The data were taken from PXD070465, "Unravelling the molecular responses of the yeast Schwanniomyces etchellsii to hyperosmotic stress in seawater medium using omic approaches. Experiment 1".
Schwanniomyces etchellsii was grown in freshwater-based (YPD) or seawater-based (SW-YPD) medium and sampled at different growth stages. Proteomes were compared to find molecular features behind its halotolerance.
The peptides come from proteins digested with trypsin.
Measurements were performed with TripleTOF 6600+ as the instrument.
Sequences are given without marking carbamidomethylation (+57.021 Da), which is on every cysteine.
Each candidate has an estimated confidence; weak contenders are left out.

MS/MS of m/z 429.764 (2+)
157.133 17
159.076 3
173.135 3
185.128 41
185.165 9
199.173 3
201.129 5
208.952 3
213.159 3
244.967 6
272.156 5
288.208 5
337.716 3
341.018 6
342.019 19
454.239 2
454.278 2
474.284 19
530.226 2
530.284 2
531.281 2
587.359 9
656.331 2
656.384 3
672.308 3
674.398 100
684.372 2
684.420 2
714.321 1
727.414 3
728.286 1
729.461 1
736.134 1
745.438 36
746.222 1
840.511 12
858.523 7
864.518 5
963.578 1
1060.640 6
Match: IASIWLR
Match confidence: 99%
Explained intensity: 70%; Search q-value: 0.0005; Observed mass: 857.513 Da; Order not fixed by the main ion series: none
Peak labels:
y2	288.208
y3	474.284
y4	587.359
y5	674.398
y6	745.438
b2	185.128
b3	272.156
b6	684.420
y5-H2O	656.384
y6-H2O	727.414
a2	157.133
precursor	858.523
internal-AS	159.076